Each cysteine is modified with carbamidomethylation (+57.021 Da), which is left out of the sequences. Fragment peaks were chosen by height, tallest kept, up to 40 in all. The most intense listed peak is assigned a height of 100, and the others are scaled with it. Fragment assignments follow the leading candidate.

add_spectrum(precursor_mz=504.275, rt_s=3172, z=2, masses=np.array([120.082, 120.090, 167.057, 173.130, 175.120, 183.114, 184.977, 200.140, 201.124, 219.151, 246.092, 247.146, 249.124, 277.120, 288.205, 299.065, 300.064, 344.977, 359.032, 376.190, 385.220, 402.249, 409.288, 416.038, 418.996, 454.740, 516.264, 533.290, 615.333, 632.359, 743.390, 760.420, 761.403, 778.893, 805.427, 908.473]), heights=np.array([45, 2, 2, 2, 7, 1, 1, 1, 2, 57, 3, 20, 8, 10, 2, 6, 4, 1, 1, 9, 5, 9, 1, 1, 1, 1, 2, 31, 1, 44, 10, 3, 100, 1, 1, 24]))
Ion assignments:
175.120	y1 +R
288.205	y2 +L
402.249	y3 +N
533.290	y4 +M
632.359	y5 +V
761.403	y6 +Q[Deamidated]
908.473	y7 +F
454.740	y7^2
247.146	b2 +VF
376.190	b3 +Q[Deamidated]
385.220	y3-NH3
516.264	y4-NH3
615.333	y5-NH3
219.151	a2
246.092	int MN
249.124	int FQ[Deamidated]-CO
277.120	int FQ[Deamidated]
120.082	imm(F)
Best candidate: VFQ[Deamidated]VMNLR [0.99]
Matched intensity: 90% | Protein match: Interferon-induced protein with tetratricopeptide repeats 2 (IFIT2, P09913) | Neutral mass: 1006.535 Da | Order taken from the database: none

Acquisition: The sample analysed here came from Homo sapiens. Digest: trypsin. Ions fragmented via HCD.